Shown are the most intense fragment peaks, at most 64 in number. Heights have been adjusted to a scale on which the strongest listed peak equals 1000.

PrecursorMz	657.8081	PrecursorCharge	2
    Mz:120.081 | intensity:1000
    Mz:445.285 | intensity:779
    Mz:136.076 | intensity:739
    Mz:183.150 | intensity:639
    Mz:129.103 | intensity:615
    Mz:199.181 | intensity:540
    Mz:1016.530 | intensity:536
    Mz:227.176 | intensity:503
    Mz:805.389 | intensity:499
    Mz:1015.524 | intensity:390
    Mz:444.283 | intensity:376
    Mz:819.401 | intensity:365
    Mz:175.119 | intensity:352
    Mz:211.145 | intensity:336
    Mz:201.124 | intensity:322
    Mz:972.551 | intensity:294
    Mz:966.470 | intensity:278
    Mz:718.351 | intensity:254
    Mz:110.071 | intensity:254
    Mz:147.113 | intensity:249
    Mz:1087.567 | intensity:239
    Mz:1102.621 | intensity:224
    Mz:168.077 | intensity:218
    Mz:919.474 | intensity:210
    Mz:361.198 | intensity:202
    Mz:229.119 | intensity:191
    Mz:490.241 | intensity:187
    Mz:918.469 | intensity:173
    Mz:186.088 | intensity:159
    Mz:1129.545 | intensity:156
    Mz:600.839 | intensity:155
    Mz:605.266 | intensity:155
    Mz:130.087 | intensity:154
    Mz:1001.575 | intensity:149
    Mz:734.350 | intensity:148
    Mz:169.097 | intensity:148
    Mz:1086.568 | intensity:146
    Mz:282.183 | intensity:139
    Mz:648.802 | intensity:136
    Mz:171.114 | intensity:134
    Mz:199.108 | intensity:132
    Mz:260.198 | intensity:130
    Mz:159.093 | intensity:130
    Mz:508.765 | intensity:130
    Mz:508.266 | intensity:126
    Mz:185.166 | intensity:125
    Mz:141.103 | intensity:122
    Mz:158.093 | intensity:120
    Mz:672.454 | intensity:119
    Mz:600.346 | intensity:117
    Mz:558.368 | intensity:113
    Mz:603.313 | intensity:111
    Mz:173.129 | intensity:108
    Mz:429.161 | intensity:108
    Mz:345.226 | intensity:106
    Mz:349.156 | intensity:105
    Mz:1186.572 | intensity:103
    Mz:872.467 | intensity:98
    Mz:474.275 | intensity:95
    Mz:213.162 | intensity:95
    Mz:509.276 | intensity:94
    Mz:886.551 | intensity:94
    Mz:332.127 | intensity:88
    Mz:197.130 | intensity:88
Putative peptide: QGYFTLDEWR
Reliability: 99%
Mods: none
Molecular formula: C61H83N15O18
Precursor mass error: -1.8 ppm
Matched intensity: 31%
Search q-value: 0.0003
Precursor neutral mass: 1313.602 Da
Residues the ladder does not order: none
Annotation: 120.081 is imm(F); 136.076 is imm(Y); 158.093 is a2; 159.093 is imm(W); 168.077 is b2-H2O; 175.119 is y1; 186.088 is b2; 332.127 is b3-NH3; 349.156 is b3; 361.198 is y2; 490.241 is y3; 605.266 is y4; 648.802 is prec-H2O++; 718.351 is y5; 819.401 is y6; 966.470 is y7; 1129.545 is y8; 1186.572 is y9

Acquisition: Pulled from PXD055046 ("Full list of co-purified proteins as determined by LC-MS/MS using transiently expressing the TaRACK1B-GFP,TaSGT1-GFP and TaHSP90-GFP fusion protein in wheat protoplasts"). Source species: Triticum aestivum. Protease: trypsin. Fragmentation was done with HCD.